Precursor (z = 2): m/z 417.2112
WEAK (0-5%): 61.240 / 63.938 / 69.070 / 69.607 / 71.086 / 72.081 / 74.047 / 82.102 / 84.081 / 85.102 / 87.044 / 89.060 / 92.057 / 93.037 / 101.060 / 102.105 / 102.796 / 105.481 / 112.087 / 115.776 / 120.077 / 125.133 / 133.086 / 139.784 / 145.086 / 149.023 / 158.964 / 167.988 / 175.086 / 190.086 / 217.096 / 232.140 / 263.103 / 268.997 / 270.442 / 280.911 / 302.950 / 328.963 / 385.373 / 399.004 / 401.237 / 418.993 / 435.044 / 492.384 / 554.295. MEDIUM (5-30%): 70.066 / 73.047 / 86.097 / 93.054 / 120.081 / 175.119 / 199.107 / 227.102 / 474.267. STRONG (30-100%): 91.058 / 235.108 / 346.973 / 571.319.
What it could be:
* DFPEIGR - 0.70
Measured neutral mass: 832.408 Da
Peak identities: 175.12 (y1) | 232.14 (y2) | 474.27 (y4) | 571.32 (y5) | 263.10 (b2) | 554.30 (y5-17) | 235.11 (a2) | 199.11 (int PE-28) | 227.10 (int PE) | 70.07 (immonium P) | 86.10 (immonium L/I) | 112.09 (immonium R-17) | 120.08 (immonium F)

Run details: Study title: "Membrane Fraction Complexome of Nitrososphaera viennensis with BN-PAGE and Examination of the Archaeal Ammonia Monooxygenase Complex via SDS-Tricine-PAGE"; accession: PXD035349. Sampled organism(s): Nitrososphaera viennensis EN76. The digesting enzyme was trypsin. The data come from Q Exactive HF. The peak lists were processed by MaxQuant, which moves fragments of known charge to their 1+ m/z.